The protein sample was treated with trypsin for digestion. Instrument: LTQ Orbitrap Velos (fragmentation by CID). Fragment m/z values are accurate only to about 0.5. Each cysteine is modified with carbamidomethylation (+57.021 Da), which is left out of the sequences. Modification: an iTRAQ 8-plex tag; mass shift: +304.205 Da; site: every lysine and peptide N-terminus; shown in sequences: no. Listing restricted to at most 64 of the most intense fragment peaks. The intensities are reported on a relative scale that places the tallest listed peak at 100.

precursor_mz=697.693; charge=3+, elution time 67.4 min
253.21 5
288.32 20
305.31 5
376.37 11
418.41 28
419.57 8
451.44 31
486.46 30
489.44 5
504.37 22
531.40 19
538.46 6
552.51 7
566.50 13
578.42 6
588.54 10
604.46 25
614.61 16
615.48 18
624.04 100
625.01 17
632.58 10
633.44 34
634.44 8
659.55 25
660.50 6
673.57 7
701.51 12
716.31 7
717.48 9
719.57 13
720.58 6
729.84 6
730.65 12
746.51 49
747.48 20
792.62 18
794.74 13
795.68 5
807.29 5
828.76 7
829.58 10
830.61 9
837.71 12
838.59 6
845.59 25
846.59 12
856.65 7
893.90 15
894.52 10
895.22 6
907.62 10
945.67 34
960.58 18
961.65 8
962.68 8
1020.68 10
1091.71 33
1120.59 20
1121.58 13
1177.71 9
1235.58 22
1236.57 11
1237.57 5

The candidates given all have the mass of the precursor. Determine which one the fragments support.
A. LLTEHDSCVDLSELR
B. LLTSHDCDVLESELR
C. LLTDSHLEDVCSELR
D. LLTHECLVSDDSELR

LLTSHDCDVLESELR, listed as B. Matches among the b and y ions: 8 for A, 21 for B, 11 for C and 8 for D.

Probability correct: 99%
Annotated peaks:
  288.32 y2
  504.37 y4
  633.44 y5
  746.51 y6
  845.59 y7
  960.58 y8
  1120.59 y9
  1235.58 y10
  730.65 y12^2+
  837.71 y14^2+
  418.41 b1
  531.40 b2
  632.58 b3
  719.57 b4
  856.65 b5
  486.46 b6^2+
  566.50 b7^2+
  624.04 b8^2+
  673.57 b9^2+
  794.74 b11^2+
  701.51 b4-H2O
  604.46 a3
  419.57 b1 iso1
  634.44 y5 iso1
  720.58 b4 iso1
  747.48 y6 iso1
  846.59 y7 iso1
  961.65 y8 iso1
  1121.58 y9 iso1
  1236.57 y10 iso1